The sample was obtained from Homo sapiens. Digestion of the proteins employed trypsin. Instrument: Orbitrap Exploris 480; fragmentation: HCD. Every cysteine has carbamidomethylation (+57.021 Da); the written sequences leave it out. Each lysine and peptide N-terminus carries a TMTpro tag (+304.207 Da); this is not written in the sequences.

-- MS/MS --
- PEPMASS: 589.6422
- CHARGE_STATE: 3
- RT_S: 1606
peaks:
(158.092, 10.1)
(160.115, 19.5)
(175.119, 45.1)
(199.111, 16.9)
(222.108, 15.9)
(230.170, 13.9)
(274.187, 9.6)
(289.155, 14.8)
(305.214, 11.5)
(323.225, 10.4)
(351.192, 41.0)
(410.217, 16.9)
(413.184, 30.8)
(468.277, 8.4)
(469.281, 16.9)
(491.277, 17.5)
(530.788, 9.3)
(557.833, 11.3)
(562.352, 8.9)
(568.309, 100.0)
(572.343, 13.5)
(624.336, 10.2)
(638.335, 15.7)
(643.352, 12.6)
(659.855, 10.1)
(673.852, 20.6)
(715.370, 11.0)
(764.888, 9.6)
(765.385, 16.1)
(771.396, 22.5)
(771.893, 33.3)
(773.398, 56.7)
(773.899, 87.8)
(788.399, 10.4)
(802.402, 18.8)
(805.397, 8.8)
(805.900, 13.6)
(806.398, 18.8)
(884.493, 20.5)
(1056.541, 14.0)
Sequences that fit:
- GERGDLQSQAM[+15.9949]VR, confident
Modifications: oxidation on M11
Formula: C65[13C]7H124N22[15N]2O25S
Calculated mass: 1765.9066 Da
Precursor mass error: -1.0 ppm
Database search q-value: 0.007
Protein's organism: Homo sapiens
Neutral mass: 1765.905 Da
Marked peaks: 568.309 is parent-CH4SO^3, 175.119 is y1, 673.852 is b10^2, 884.493 is y8-CH4SO, 802.402 is b5-NH3, 491.277 is b2, 410.217 is b5^2, 638.335 is b9^2, 1056.541 is y10-CH4SO, 643.352 is y6-CH4SO, 305.214 is intact tag, 158.092 is y1-NH3, 274.187 is y2, 530.788 is b7^2